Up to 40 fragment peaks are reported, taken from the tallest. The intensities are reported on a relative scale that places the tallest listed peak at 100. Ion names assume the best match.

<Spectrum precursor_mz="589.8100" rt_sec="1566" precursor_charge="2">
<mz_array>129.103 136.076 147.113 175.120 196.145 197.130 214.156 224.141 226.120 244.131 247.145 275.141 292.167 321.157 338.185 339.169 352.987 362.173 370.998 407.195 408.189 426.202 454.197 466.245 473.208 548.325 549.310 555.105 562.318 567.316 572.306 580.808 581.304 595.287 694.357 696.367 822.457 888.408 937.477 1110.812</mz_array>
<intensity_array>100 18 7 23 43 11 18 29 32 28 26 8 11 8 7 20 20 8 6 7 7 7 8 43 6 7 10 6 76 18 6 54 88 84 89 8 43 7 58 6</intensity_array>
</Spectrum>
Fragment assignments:
m/z 175.120: y1
m/z 338.185: y2
m/z 466.245: y3
m/z 595.287: y4
m/z 694.357: y5
m/z 822.457: y6
m/z 937.477: y7
m/z 321.157: y2-NH3
m/z 224.141: b2-H2O
m/z 339.169: b3-H2O
m/z 567.316: b5-NH3
m/z 696.367: b6-NH3
m/z 214.156: a2
m/z 580.808: prec-H2O++
m/z 581.304: prec-NH3++
m/z 244.131: int(DK)
m/z 136.076: Y immonium
Interpretation: QLDKVEQYR
Certainty: fairly high
Runners-up: none in contention
Chemical formula: C51H83N15O17
Share of listed intensity explained: 60%
Bond coverage: 7 of 8
Protein: Exocyst complex component 3 (EXOC3, O60645)
Location: 25-33
Taxon: Homo sapiens
Observed mass: 1177.605 Da
Stretches of unproven order: Q1-L2

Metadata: Biological source: Homo sapiens. The spectra were recorded with HCD fragmentation.